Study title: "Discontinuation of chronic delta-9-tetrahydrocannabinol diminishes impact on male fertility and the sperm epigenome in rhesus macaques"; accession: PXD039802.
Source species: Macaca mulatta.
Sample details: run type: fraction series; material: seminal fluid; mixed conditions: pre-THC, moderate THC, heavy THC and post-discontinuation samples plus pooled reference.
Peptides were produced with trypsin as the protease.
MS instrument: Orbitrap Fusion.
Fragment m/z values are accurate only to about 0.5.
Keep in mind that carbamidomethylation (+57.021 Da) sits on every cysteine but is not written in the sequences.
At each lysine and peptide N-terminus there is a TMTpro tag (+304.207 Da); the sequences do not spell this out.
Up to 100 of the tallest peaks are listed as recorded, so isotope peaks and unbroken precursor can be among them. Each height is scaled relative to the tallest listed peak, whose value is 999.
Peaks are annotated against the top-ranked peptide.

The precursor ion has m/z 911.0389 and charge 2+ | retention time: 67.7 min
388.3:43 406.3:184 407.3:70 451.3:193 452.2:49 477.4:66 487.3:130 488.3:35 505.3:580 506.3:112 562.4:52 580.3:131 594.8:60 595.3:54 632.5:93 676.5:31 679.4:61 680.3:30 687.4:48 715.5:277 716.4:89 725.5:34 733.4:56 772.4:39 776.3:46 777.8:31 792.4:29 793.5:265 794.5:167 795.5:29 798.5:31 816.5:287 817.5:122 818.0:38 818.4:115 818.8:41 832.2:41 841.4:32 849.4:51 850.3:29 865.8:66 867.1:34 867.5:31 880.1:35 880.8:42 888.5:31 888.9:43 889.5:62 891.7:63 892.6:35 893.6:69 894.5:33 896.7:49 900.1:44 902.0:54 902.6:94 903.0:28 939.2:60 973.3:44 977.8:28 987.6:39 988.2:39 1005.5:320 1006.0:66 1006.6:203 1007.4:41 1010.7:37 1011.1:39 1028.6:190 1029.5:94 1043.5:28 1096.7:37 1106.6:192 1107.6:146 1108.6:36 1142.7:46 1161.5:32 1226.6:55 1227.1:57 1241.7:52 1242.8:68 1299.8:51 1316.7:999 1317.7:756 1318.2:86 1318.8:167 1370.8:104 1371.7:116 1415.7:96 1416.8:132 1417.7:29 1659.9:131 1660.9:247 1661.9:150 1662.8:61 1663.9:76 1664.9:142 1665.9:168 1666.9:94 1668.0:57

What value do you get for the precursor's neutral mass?
Computed: 1820.063 Da. Method: (m/z − 1.00728) × 2.

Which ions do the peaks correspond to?
- y1, 451.3
- y2, 580.3
- y3, 679.4
- y4, 793.5
- y6, 1005.5
- y7, 1106.6
- y9, 1316.7
- y10, 1415.7
- b1, 406.3
- b2, 505.3
- b4, 715.5
- b5, 816.5
- b7, 1028.6
- b8, 1142.7
- b9, 1241.7
- b10, 1370.8
- y2-H2O, 562.4
- y6-H2O, 987.6
- y9-NH3, 1299.8
- b2-H2O, 487.3
- b5-H2O, 798.5
- a2, 477.4
- a4, 687.4
- parent-H2O²⁺, 902.0
- b1 isotope, 407.3
- y1 isotope, 452.2
- b2 isotope, 506.3
- y3 isotope, 680.3
- b4 isotope, 716.4
- y4 isotope, 794.5
- b5 isotope, 817.5
- b7 isotope, 1029.5
- y7 isotope, 1107.6
- y9 isotope, 1317.7

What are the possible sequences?
TVPITPDNVEK
Reliability: 0.99

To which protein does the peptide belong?
Kelch-like protein 10 (KLHL10, G7NIJ7), residues 101 to 111.

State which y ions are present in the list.
y1, y2, y3, y4, y6, y7, y9 and y10.

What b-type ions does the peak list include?
b1, b2, b4, b5, b7, b8, b9 and b10.